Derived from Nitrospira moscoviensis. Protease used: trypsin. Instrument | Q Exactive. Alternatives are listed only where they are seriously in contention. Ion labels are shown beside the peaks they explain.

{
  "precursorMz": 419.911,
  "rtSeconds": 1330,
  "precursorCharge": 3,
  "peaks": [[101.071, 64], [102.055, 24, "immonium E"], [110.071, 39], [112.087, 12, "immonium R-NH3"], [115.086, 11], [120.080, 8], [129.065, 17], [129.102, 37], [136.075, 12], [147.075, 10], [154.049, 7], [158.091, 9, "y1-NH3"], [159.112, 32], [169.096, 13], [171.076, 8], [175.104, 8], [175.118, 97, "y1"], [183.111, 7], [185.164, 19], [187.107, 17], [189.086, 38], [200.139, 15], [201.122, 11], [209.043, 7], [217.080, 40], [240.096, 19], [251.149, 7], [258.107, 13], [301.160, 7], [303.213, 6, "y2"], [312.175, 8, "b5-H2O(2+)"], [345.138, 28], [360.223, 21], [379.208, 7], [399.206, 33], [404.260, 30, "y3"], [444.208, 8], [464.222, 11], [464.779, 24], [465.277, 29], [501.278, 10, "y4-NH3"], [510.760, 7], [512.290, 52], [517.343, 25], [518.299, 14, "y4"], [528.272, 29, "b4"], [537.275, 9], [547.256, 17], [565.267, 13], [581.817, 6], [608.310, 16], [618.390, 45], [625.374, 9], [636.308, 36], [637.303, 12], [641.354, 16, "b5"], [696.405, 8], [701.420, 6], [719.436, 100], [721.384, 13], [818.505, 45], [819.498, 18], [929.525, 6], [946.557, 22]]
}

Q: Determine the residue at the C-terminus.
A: Arginine, R.

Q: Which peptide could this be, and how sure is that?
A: RLEELVNTKR - 99%
Likely interfering peptide: RSGYTAIISHR, charge 3, m/z 420.90; its peaks: 301.160: b3, 399.206: y3, 464.222: b4, 512.290: y4, 565.267: b5, 625.374: y5, 636.308: b6, 696.405: y6